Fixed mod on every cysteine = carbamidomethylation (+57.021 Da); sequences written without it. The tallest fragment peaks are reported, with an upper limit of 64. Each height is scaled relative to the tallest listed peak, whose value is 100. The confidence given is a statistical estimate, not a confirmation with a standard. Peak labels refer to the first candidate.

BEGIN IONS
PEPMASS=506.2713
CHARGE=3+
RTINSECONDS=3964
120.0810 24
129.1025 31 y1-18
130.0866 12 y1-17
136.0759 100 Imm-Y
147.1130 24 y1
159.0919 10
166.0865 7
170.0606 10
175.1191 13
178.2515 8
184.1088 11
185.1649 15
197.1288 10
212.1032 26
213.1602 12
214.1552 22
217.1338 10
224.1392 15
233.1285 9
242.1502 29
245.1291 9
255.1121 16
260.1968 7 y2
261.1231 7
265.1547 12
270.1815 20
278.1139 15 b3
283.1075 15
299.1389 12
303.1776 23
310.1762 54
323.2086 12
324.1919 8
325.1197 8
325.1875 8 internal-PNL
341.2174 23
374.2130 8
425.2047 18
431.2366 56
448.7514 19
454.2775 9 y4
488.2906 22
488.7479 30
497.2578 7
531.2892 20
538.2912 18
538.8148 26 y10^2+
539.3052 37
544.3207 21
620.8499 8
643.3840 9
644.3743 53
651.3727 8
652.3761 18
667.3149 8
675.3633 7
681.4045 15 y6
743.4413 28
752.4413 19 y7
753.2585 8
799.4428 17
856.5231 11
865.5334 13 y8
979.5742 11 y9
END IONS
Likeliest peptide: GGYYPNLANLGHLK
Conf.: confident, 99%
Formula: C70H105N19O19 | Theoretical neutral mass: 1515.7834 Da | Precursor error: +5.7 ppm | Matched intensity: 25% | Cleavages seen: 9 of 13 | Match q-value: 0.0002
Probable second peptide in the scan: GVLVILDQR (2+), giving y1 at 175.1191, b3 at 270.1815, y2 at 303.1776, y4 at 531.2892, y5 at 644.3743, y6 at 743.4413, y7 at 856.5231

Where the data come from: Origin (species): Moorella thermoacetica ATCC 39073. Recorded for this sample: strain: ATCC 39073. Digestion: trypsin. MS2 spectra: HCD, acquired on Orbitrap Fusion Lumos.